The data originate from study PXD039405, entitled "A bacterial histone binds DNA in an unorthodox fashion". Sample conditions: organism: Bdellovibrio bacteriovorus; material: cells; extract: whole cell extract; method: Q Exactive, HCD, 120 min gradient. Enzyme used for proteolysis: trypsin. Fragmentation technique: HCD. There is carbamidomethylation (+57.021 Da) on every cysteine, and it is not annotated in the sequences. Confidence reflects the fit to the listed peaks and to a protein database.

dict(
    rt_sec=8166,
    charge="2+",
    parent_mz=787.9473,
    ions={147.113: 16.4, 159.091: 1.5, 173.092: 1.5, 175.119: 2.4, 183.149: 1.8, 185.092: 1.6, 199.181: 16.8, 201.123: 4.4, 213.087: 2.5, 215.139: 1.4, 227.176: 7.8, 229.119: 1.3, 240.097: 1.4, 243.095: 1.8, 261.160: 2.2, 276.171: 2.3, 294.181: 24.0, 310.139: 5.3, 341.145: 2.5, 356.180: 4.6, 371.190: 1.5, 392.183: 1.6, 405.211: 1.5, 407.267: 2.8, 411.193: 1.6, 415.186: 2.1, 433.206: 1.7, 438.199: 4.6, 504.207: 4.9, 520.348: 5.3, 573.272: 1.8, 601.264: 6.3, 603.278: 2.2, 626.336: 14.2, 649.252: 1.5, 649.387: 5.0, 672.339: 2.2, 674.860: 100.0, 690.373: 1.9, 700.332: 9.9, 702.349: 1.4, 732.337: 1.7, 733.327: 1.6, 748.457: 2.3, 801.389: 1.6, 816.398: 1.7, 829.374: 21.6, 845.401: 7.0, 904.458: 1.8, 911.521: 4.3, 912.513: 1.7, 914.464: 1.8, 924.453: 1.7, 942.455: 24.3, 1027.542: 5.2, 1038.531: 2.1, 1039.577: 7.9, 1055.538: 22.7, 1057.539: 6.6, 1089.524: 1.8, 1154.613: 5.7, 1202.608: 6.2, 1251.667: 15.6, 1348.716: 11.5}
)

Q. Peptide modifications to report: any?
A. No, there is none to report.

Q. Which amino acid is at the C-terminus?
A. Lysine (K)

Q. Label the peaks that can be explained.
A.
| m/z | ion |
|---|---|
| 147.113 | y1 +K |
| 294.181 | y2 +F |
| 407.267 | y3 +L |
| 520.348 | y4 +L |
| 649.387 | y5 +E |
| 748.457 | y6 +V |
| 911.521 | y7 +Y |
| 1039.577 | y8 +Q |
| 1154.613 | y9 +D |
| 1251.667 | y10 +P |
| 626.336 | y10²⁺ |
| 1348.716 | y11 +P |
| 674.860 | y11²⁺ |
| 227.176 | b2 +IL |
| 1055.538 | b9 |
| 276.171 | y2-H2O |
| 1038.531 | b9-NH3 |
| 199.181 | a2 |
| 1027.542 | a9 |
| 185.092 | int PD-CO |
| 201.123 | int VE-CO |
| 213.087 | int PD |
| 229.119 | int VE |
| 261.160 | int LF |
| 310.139 | int PPD |
| 341.145 | int PDQ |
| 392.183 | int YVE |
| 438.199 | int PPDQ |
| 504.207 | int PDQY |
| 601.264 | int PPDQY |
| 603.278 | int PDQYV |
| 700.332 | int PPDQYV |

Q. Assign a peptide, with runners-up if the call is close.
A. ILPPDQYVELLFK (99%)

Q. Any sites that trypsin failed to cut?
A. The peptide contains none.